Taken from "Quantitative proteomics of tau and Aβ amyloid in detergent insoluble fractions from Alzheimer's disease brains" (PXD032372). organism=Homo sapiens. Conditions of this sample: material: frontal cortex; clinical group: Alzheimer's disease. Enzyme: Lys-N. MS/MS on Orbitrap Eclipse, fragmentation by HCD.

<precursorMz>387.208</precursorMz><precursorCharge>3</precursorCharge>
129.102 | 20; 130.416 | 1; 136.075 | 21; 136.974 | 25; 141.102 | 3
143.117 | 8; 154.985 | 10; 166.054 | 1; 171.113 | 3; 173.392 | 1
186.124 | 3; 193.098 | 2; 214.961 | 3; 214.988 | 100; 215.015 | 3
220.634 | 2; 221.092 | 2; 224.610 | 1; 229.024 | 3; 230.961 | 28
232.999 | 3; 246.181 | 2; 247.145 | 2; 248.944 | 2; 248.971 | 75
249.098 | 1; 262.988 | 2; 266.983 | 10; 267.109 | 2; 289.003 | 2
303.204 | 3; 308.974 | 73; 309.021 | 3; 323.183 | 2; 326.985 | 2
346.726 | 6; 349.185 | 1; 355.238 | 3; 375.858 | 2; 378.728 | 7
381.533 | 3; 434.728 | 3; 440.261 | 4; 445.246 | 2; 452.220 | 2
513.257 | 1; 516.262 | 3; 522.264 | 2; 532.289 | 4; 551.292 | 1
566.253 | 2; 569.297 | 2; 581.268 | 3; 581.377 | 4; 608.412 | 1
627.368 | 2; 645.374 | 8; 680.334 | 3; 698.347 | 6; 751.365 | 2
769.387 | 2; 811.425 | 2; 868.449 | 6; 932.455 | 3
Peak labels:
mz,ion
136.08,immonium Y
868.45,y8
698.35,y6
440.26,y4
381.53,parent-17(3+)
434.73,y8(2+)
516.26,y9(2+)
680.33,y6-18
303.20,y3
220.63,y4(2+)
811.43,y7
569.30,y5
246.18,y2
445.25,b4-17
551.29,y5-18
349.19,b3
513.26,b9-17(2+)
Match: KYGIEEHGKV
Confidence in the match: 0.90
Calculated monoisotopic mass: 1158.6033 Da
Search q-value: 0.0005
Protein: Gap junction alpha-1 protein (GJA1, P17302)
Location: 136-145
Species: Homo sapiens
Stretches of unproven order: K9-V10